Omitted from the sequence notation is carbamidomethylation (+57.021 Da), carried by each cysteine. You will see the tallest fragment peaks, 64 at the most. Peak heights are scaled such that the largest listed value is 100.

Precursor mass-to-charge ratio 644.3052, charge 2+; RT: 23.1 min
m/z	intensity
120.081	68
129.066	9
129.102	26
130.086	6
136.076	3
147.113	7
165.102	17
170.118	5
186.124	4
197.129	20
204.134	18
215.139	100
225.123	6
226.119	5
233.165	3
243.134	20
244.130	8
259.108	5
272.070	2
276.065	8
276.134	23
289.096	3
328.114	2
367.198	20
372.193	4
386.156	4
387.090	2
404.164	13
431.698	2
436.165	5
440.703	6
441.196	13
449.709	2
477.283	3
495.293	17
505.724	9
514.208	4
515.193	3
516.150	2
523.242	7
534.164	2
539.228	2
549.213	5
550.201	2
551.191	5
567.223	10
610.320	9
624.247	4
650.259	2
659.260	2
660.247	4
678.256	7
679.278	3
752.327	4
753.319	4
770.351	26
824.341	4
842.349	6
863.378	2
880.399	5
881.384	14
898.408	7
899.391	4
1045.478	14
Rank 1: EIFQCDKYGK
Estimated probability: 0.99
Mods: only the fixed ones
Calculated monoisotopic mass: 1286.5965 Da
Mass error: -0.5 ppm
Backbone bonds with an ion: 8 of 9
Order not fixed by the main ion series: E1-I2
Assignments: 147.113 [y1], 204.134 [y2], 367.198 [y3], 495.293 [y4], 610.320 [y5], 770.351 [y6], 898.408 [y7], 449.709 [y7(2+)], 1045.478 [y8], 523.242 [y8(2+)], 243.134 [b2], 129.102 [y1-18], 130.086 [y1-17], 186.124 [y2-18], 477.283 [y4-18], 753.319 [y6-17], 880.399 [y7-18], 881.384 [y7-17], 440.703 [y7-18(2+)], 441.196 [y7-17(2+)], 225.123 [b2-18], 372.193 [b3-18], 215.139 [a2], 244.130 [int DK], 276.065 [int CD], 276.134 [int FQ], 289.096 [int QC], 436.165 [int FQC], 551.191 [int FQCD], 567.223 [int CDKY], 120.081 [imm(F)], 136.076 [imm(Y)]

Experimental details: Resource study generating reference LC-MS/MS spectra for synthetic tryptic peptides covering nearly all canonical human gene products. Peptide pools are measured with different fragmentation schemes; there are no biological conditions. Sample details: run type: standard. Fragmentation mode: HCD. No biological sample was used; the peptides were synthesised.